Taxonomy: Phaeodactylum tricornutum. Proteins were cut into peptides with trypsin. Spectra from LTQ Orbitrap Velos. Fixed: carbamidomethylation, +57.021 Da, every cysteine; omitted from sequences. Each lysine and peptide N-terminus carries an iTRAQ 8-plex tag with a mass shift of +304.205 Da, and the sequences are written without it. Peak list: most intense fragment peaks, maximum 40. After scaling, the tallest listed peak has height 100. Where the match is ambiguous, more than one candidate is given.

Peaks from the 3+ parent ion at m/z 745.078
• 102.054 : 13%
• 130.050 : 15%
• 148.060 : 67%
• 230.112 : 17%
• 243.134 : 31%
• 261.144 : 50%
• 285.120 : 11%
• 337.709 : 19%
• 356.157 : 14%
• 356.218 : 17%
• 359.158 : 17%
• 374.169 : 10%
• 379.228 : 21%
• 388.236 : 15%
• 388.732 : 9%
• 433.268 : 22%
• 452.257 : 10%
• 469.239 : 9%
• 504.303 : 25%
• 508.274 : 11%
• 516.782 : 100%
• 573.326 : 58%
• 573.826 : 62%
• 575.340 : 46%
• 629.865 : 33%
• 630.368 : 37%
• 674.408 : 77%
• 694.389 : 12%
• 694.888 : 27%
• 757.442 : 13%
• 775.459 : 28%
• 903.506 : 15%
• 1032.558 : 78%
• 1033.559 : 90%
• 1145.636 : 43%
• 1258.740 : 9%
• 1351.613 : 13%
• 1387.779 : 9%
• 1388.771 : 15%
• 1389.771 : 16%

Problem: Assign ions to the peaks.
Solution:
148.060: y_1 +E
261.144: y_2 +L
433.268: b_1 +Q
504.303: b_2 +A
575.340: b_3 +A
674.408: b_4 +V
775.459: b_5 +T
903.506: b_6 +Q
1032.558: b_7 +E
1145.636: b_8 +L
1258.740: b_9 +L
1387.779: b_10 +E
130.050: y_1-H2O
243.134: y_2-H2O
757.442: b_5-H2O
230.112: internal-TQ
356.218: internal-ELL
102.054: imm. E
1033.559: b_7 isotope
1388.771: b_10 isotope
1389.771: b_10 2nd isotope

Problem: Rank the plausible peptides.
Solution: QAAVTQELLEIVSGASALE
How sure: 99%

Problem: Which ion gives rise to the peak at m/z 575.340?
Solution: m/z: 575.340 | Ion: b_3 | Description: the first 3 residues (QAA), charge 1+